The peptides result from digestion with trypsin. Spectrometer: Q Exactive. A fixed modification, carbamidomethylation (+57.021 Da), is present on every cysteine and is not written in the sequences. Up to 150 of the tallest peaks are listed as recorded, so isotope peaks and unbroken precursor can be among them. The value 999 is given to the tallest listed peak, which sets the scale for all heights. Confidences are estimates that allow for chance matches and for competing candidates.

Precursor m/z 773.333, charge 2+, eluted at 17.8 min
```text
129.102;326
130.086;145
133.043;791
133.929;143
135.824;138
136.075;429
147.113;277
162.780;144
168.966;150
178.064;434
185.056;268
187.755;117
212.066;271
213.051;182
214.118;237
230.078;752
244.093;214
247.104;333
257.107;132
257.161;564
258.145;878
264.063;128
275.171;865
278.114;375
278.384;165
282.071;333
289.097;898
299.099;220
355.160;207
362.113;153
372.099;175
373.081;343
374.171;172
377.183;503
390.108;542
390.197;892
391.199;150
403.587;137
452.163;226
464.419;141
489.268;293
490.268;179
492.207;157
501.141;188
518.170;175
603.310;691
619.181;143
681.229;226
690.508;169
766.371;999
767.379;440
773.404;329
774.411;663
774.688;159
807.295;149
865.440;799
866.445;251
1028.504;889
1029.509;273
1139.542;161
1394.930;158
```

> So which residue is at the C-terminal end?
Lysine (K).

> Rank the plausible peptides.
{"DNCQYVYNVDQK": "99%"}

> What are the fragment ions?
147.113 is y1 +K; 275.171 is y2 +Q; 390.197 is y3 +D; 489.268 is y4 +V; 603.310 is y5 +N; 766.371 is y6 +Y; 865.440 is y7 +V; 1028.504 is y8 +Y; 230.078 is b2 +DN; 390.108 is b3 +C; 518.170 is b4 +Q; 681.229 is b5 +Y; 129.102 is y1-H2O; 130.086 is y1-NH3; 257.161 is y2-H2O; 258.145 is y2-NH3; 1139.542 is y9-NH3; 212.066 is b2-H2O; 213.051 is b2-NH3; 372.099 is b3-H2O; 373.081 is b3-NH3; 501.141 is b4-NH3; 362.113 is a3; 214.118 is int NV; 244.093 is int DQ; 278.114 is int YN; 289.097 is int CQ; 377.183 is int VYN; 391.199 is int QYV; 452.163 is int CQY; 492.207 is int YNVD; 133.043 is imm(C(cam)); 136.075 is imm(Y); 490.268 is y4 isotope; 767.379 is y6 isotope; 866.445 is y7 isotope; 1029.509 is y8 isotope

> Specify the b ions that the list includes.
b2, b3, b4 and b5.